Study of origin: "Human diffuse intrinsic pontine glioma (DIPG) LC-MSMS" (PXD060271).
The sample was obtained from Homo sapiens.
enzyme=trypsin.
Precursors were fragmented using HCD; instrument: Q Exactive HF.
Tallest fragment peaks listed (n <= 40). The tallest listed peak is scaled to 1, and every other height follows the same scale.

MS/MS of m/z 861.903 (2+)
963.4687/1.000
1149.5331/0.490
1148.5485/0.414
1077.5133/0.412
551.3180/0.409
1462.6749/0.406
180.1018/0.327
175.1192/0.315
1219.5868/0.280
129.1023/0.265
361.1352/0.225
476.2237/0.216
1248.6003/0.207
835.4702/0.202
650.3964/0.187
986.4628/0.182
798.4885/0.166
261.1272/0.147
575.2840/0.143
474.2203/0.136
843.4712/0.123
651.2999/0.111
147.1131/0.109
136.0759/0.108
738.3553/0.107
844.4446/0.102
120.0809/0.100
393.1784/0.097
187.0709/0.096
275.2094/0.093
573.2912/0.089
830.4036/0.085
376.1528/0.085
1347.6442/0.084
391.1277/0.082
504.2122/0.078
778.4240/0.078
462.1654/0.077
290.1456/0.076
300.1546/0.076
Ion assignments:
y1: 175.1192
y2: 290.1456
y3: 476.2237
y5: 738.3553
y7: 963.4687
y8: 1077.5133
y9: 1148.5485
y10: 1219.5868
y11: 1347.6442
y12: 1462.6749
b2: 261.1272
b3: 376.1528
b4: 504.2122
int M(ox)DQ: 391.1277
int M(ox)DQA: 462.1654
immonium Y: 136.0759
Peptide call: IM(ox)DQAANPQYVWDR - 0.99
Calculated mass: 1721.7832 Da
Cleavages seen: 10 of 13
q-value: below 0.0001
Order not fixed by the main ion series: I1-M2, P8-Q9, Y10-V11